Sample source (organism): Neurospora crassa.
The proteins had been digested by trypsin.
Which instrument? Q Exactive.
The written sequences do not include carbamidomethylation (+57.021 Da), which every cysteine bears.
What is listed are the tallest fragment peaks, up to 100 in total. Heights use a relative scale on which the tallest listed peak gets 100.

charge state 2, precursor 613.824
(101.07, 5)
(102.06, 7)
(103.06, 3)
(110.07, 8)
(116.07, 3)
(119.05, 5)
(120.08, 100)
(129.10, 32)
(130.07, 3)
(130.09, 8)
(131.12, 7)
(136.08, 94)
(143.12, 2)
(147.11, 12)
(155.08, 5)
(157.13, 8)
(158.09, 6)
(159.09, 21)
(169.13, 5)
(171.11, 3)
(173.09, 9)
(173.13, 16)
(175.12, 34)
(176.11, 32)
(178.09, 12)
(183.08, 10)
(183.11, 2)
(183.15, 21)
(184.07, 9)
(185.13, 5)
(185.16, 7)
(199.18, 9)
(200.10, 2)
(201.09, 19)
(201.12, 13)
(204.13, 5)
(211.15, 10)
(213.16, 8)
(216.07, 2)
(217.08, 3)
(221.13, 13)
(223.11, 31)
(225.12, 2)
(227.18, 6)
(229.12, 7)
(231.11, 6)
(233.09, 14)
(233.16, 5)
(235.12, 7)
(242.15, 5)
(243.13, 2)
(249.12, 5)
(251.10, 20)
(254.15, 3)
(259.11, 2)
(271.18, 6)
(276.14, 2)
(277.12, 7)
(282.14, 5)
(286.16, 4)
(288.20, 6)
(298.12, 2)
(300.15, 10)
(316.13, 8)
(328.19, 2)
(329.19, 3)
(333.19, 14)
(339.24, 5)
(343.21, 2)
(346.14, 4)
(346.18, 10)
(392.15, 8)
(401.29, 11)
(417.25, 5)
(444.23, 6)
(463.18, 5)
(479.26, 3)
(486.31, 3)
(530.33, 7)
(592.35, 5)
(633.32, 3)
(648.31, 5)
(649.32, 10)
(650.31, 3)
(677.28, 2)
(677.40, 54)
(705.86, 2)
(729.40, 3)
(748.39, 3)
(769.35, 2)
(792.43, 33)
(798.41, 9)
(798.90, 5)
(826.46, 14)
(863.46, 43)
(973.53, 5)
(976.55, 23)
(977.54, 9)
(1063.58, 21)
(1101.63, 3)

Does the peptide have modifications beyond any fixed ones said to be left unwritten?
The answer is no.

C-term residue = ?
The residue is arginine (R).

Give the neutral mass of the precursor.
1225.633 Da, i.e. (m/z − 1.00728) × 2.

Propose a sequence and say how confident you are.
YSLADFEILR
How sure: 99%

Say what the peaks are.
| m/z | ion |
|---|---|
| 175.12 | y1 +R |
| 288.20 | y2 +L |
| 401.29 | y3 +I |
| 530.33 | y4 +E |
| 677.40 | y5 +F |
| 792.43 | y6 +D |
| 863.46 | y7 +A |
| 976.55 | y8 +L |
| 1063.58 | y9 +S |
| 251.10 | b2 +YS |
| 158.09 | y1-NH3 |
| 271.18 | y2-NH3 |
| 233.09 | b2-H2O |
| 346.18 | b3-H2O |
| 223.11 | a2 |
| 157.13 | int LA-CO |
| 173.13 | int SL-CO |
| 183.11 | int SL-H2O |
| 185.13 | int LA |
| 199.18 | int IL-CO |
| 201.12 | int SL |
| 225.12 | int EI-H2O |
| 227.18 | int IL |
| 243.13 | int EI |
| 249.12 | int FE-CO |
| 259.11 | int FE-H2O |
| 277.12 | int FE |
| 300.15 | int LAD |
| 392.15 | int DFE |
| 463.18 | int ADFE |
| 102.06 | E immonium |
| 120.08 | F immonium |
| 136.08 | Y immonium |

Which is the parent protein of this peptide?
cAMP-dependent protein kinase (pkac-1, Q3Y3Z2), residues 220 to 229.